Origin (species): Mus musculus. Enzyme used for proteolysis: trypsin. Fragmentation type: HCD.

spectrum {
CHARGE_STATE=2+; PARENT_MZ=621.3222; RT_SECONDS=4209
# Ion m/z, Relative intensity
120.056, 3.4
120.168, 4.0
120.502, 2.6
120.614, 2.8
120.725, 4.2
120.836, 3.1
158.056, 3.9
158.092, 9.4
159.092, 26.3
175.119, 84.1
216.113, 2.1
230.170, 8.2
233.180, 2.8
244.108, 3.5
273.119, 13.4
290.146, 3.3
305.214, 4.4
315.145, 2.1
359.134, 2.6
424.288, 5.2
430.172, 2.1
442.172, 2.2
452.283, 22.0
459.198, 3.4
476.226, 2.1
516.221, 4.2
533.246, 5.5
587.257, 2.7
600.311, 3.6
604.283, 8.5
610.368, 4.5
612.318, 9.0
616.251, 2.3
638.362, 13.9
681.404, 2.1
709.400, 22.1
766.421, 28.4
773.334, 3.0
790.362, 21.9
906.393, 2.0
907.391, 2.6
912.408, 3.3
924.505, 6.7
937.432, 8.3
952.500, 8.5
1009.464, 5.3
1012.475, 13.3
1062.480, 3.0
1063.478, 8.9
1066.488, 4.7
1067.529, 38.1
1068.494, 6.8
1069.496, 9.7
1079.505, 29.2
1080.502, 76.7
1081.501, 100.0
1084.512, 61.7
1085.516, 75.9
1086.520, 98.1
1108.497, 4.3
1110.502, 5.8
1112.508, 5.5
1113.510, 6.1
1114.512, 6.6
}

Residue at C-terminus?
R, arginine.

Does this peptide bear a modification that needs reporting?
Yes, as follows: a TMTpro tag on the N-terminus.

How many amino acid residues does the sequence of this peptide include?
Number of residues: 7.

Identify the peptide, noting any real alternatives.
[TMTpro]-FWAGWDR
P(correct): 99%
Alternative assignments: none in contention

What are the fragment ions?
175.119  y1+
290.146  y2+
476.226  y3+
533.246  y4+
604.283  y5+
790.362  y6+
452.283  b1+
638.362  b2+
709.400  b3+
766.421  b4+
952.500  b5+
1067.529  b6+
158.092  y1-NH3+
273.119  y2-NH3+
459.198  y3-NH3+
516.221  y4-NH3+
587.257  y5-NH3+
773.334  y6-NH3+
424.288  a1+
610.368  a2+
681.404  a3+
924.505  a5+
612.318  prec-H2O++
315.145  internal-WAG
359.134  internal-GWD
430.172  internal-AGWD
159.092  Imm-W
305.214  tag ion